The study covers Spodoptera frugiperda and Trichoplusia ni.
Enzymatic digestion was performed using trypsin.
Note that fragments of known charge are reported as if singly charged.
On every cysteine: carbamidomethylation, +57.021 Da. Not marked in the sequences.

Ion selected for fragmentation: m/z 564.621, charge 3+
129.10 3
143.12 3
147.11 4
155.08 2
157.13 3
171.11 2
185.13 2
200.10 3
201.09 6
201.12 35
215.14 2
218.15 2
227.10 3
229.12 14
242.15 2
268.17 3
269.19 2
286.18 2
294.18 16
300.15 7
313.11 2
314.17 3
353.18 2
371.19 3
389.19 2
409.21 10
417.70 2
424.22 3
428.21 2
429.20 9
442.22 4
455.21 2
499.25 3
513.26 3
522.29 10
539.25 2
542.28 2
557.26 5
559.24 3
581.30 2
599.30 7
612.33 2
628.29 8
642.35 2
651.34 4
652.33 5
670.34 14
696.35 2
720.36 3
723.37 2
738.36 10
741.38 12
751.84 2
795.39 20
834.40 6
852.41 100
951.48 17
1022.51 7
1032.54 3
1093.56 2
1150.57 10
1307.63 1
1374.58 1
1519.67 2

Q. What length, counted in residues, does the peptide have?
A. It contains 17 residues.

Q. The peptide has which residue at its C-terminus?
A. Lysine (K)

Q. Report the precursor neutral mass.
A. Mass (neutral) 1690.841 Da, computed as (m/z − 1.00728) × 3.

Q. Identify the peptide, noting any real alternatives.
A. {"DLAEIGAAVGGSELDFK": "99%"}

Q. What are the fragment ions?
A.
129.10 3 y1-H2O
143.12 3 int. IG-CO
147.11 4 y1
155.08 2 ?
157.13 3 int. LA-CO
171.11 2 int. IG
185.13 2 int. LA
200.10 3 int. GAA
201.09 6 ?
201.12 35 a2
215.14 2 ?
218.15 2 ?
227.10 3 ?
229.12 14 b2
242.15 2 int. IGA
268.17 3 ?
269.19 2 ?
286.18 2 ?
294.18 16 y2
300.15 7 b3
313.11 2 ?
314.17 3 int. LAE
353.18 2 ?
371.19 3 int. AEIG
389.19 2 y7-H2O^2
409.21 10 y3
417.70 2 y8-H2O^2
424.22 3 ?
428.21 2 ?
429.20 9 b4
442.22 4 ?
455.21 2 ?
499.25 3 ?
513.26 3 ?
522.29 10 y4
539.25 2 ?
542.28 2 b5
557.26 5 ?
559.24 3 ?
581.30 2 b6-H2O
599.30 7 b6
612.33 2 ?
628.29 8 ?
642.35 2 a7
651.34 4 y5
652.33 5 b7-H2O
670.34 14 b7
696.35 2 ?
720.36 3 y6-H2O
723.37 2 b8-H2O
738.36 10 y6
741.38 12 b8
751.84 2 ?
795.39 20 y7
834.40 6 y8-H2O
852.41 100 y8
951.48 17 y9
1022.51 7 y10
1032.54 3 ?
1093.56 2 y11
1150.57 10 y12
1307.63 1 ?
1374.58 1 ?
1519.67 2 ?

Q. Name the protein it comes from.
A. Kinesin-like protein (LOC118266680, A0A9R0EI14, Spodoptera frugiperda), residues 565 to 581; it is shared, with other genes numbering 2.

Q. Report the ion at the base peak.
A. What appears at m/z 852.41 is y8, namely the last 8 residues (GGSELDFK), charge 1+.